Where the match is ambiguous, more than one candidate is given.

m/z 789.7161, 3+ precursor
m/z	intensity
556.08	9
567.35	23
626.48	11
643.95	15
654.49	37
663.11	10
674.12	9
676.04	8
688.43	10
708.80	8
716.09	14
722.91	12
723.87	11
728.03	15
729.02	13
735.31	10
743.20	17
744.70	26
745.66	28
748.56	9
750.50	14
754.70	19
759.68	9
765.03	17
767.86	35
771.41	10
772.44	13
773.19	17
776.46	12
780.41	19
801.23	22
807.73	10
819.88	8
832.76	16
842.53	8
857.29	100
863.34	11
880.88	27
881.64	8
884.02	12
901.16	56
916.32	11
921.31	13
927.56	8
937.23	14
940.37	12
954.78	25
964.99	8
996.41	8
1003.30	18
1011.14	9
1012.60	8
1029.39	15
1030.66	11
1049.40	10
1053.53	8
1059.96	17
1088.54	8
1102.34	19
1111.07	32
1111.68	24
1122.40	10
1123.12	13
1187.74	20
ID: QMAELAESQQELELLSEQYK (prob. 0.99)
Calculated monoisotopic mass: 2366.1312 Da | Precursor mass error: -2.0 ppm | Share of listed intensity explained: 33% | Bond coverage: 7 of 19 | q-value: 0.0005 | Protein's organism: Eubacterium maltosivorans | Residues the ladder does not order: Q1-E4, L5-S8, Q9-E13, E17-Y19
Annotated peaks:
| m/z | ion |
|---|---|
| 567.35 | y4 |
| 626.48 | y10++ or b6-H2O |
| 654.49 | y5 |
| 744.70 | b13++ |
| 754.70 | y12++ |
| 801.23 | b14++ |
| 857.29 | b15++ |
| 901.16 | b16++ |
| 954.78 | y16++ |
| 1111.07 | b19++ |

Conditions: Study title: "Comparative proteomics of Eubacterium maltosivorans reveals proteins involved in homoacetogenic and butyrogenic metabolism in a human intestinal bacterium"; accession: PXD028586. The specimen is from Eubacterium maltosivorans. The digesting enzyme was trypsin. The measurements used LTQ Orbitrap as the mass spectrometer and CID for fragmentation. The fragment scans are low resolution (about ±0.5 m/z).